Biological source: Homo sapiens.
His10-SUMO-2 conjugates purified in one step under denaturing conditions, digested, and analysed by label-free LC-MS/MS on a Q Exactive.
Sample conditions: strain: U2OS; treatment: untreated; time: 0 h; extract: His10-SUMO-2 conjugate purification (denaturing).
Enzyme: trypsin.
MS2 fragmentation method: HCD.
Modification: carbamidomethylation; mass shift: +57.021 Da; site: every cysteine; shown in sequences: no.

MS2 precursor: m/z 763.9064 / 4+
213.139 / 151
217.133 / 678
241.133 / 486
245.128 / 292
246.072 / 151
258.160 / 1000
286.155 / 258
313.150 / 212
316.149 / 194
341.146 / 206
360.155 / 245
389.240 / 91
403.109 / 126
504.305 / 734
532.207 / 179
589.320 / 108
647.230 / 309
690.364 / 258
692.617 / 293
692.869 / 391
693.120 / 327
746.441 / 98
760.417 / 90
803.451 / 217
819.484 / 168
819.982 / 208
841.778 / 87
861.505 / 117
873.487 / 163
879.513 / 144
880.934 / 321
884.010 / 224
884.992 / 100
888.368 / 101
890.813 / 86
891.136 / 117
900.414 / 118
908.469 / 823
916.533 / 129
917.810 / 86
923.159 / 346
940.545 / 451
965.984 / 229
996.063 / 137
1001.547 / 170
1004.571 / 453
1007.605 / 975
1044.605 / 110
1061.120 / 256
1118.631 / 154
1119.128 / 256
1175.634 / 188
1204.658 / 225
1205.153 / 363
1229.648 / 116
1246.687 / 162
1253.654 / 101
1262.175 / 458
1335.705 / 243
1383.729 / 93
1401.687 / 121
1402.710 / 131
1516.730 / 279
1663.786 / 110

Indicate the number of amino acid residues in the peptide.
25 residues long.

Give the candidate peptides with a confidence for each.
WVPFDGDDIQLEFVRIDPFVRTFLK (0.99)

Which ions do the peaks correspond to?
217.133  int(PF-CO)
245.128  int(PF)
258.160  a2
286.155  b2
360.155  int(PFD)
403.109  int(DGDD)
504.305  y8++
532.207  int(PFDGD)
647.230  int(PFDGDD)
692.617  y23++++
692.869  y23++++ 13C
693.120  y23++++ 13C2
803.451  y20+++
819.484  y13++
819.982  y13++ 13C
841.778  y21+++
884.010  y14++
890.813  y22+++
923.159  y23+++
940.545  y15++
965.984  b16++
996.063  y16-NH3++
1004.571  y16++
1007.605  y8
1061.120  y17++
1118.631  y18++
1119.128  y18++ 13C
1204.658  y20++
1205.153  y20++ 13C
1253.654  y21-NH3++
1262.175  y21++
1335.705  y22++